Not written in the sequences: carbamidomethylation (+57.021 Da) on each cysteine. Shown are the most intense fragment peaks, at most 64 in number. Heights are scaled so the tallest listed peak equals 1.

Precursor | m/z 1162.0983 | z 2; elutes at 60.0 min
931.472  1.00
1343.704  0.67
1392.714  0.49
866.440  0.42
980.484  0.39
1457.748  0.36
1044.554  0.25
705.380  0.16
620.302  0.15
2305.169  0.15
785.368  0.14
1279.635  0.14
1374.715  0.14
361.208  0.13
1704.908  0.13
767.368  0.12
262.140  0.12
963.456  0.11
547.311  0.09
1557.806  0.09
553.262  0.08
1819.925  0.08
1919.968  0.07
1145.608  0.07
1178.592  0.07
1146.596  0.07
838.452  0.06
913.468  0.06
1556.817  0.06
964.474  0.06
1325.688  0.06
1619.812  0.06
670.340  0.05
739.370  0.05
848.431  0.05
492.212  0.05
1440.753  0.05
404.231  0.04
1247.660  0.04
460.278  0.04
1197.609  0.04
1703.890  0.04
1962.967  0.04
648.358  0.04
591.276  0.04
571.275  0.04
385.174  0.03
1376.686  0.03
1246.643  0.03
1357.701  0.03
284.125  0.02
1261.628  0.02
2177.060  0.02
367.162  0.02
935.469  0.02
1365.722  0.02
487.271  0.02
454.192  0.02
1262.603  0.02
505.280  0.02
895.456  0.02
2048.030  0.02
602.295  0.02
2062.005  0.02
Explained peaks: {"y(2)": 262.140, "y(3)": 361.208, "y(4)": 460.278, "y(5)": 547.311, "y(6)": 648.358, "y(7)": 705.380, "y(9)": 931.472, "y(10)": 1044.554, "y(11)": 1145.608, "y(12)": 1246.643, "y(13)": 1343.704, "y(14)": 1457.748, "y(15)": 1556.817, "y(16)": 1703.890, "y(18)": 1919.968, "y(20)": 2048.030, "b(4)": 404.231, "b(5)": 505.280, "b(6)": 620.302, "b(7)": 767.368, "b(8)": 866.440, "b(9)": 980.484, "b(11)": 1178.592, "b(12)": 1279.635, "b(13)": 1392.714, "b(19)": 1962.967, "b(21)": 2177.060, "y(9)-H2O": 913.468, "y(13)-H2O": 1325.688, "b(5)-H2O": 487.271, "b(6)-H2O": 602.295, "b(8)-H2O": 848.431, "b(9)-NH3": 963.456, "b(12)-H2O": 1261.628, "b(12)-NH3": 1262.603, "b(13)-H2O": 1374.715, "a(8)": 838.452, "internal-PEG": 284.125, "internal-PEGT": 385.174, "internal-PEGTSV": 571.275}
Proposed peptides:
1) KFGATDFVNPTTLPEGTSVVDK (almost certain, 99%)
Modified residues: none
Formula: C104H163N25O35
Calculated monoisotopic mass: 2322.1743 Da
Explained intensity: 81%
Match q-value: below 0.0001
From protein: S-(hydroxymethyl)glutathione dehydrogenase (SMACR_06557, A0A8S8ZYN4)
Taxon: Sordaria macrospora
Precursor neutral mass: 2322.182 Da

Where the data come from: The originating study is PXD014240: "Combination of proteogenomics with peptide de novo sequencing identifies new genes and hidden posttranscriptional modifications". This sample is of Sordaria macrospora origin. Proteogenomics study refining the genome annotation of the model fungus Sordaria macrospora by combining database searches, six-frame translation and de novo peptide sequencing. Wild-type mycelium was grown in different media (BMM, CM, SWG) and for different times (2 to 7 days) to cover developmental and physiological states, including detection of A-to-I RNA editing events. Experimental condition: strain: R19027 (wild type); genotype: wild type; genome: PRJNA391581; material: mycelium; time: 7 days; medium: BMM liquid medium; method: trypsin digestion, pH 8. Digest: trypsin.